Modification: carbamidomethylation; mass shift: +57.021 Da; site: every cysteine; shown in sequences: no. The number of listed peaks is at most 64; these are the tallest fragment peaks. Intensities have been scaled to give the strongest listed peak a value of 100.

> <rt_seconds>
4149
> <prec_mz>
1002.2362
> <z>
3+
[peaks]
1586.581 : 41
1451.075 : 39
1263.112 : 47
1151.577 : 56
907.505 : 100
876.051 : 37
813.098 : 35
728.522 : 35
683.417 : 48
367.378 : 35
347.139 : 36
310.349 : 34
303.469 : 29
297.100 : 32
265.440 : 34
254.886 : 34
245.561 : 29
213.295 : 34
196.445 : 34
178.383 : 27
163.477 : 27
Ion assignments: 907.505 (y8), 1151.577 (y10), 683.417 (b6)
Candidates, best first:
1. IRLATQIGSGLVGVLYVLDEPSIGLHQR (prob. 60%)

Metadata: Species of origin: Mycolicibacterium smegmatis. Recorded for this sample: material: cells; genotype: CarD-FLAG; treatment: anhydrotetracycline induction; dose: 1 ng/mL anhydrotetracycline; time: exponential phase (6 h); medium: Middlebrook 7H9 with 0.2% glycerol and 0.05% Tween 80; extract: anti-FLAG immunoprecipitation eluate. Peptides were produced with trypsin as the protease. Fragment spectra were generated by HCD and measured on Orbitrap Fusion Lumos.